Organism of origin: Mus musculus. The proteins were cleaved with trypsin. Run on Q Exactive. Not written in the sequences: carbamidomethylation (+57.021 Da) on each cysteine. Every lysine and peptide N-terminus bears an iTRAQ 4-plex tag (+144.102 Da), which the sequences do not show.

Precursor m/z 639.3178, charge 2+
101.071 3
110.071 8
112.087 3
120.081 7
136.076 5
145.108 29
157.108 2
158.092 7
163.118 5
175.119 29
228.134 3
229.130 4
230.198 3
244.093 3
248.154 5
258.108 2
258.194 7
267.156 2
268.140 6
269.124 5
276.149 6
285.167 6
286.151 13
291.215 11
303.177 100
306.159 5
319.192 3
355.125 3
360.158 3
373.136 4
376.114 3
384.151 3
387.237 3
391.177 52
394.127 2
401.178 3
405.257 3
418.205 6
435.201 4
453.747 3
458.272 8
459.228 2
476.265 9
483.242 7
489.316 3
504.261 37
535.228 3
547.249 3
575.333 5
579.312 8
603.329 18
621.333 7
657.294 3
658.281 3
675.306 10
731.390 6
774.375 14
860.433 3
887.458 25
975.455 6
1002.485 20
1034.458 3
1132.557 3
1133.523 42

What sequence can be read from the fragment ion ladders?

The precursor appears at m/z 639.3178 with charge 2+; its neutral mass is 1276.621 Da.

With water plus a proton (19.018) as the starting point, the y ladder from the C-terminus reads:
y1 175.119: +156.101 = R
y2 303.177: +128.058 = Q
y3 418.205: +115.028 = D
y4 547.249: +129.044 = E
y5 675.306: +128.057 = Q
y6 774.375: +99.069 = V
y7 887.458: +113.083 = L/I
y8 1002.485: +115.027 = D
How far from the last y ion to MH+? 275.14 = M with the terminal +144.10

Beginning at a proton (1.007), read the b ions from the N-terminus:
b1 276.149: +275.142 = M with the terminal +144.10
b2 391.177: +115.028 = D
b3 504.261: +113.084 = L/I
b4 603.329: +99.068 = V
b5 731.390: +128.061 = Q
b6 860.433: +129.043 = E
b7 975.455: +115.022 = D
Difference between MH+ less water and the last b ion: 284.16 = a gap that fits Q + R (order open)

The matched peptide reads MDLVQEDQR and has a calculated mass of 1276.620 Da. Telling L from I takes more than these masses.

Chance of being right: 99%
Identified fragments:
Q immonium	101.07
R-NH3 immonium	112.09
intact tag	145.11
y1-H2O	157.11
y1-NH3	158.09
y1	175.12
internal VQ	228.13
internal DQ	244.09
a1	248.15
internal QE	258.11
b1	276.15
y2-H2O	285.17
y2-NH3	286.15
y2	303.18
internal QED-H2O	355.13
internal QED	373.14
b2	391.18
y3-NH3	401.18
y3	418.21
a3	476.27
b3	504.26
y4	547.25
a4	575.33
b4	603.33
y5-H2O	657.29
y5-NH3	658.28
y5	675.31
b5	731.39
y6	774.38
b6	860.43
y7	887.46
b7	975.46
y8	1002.49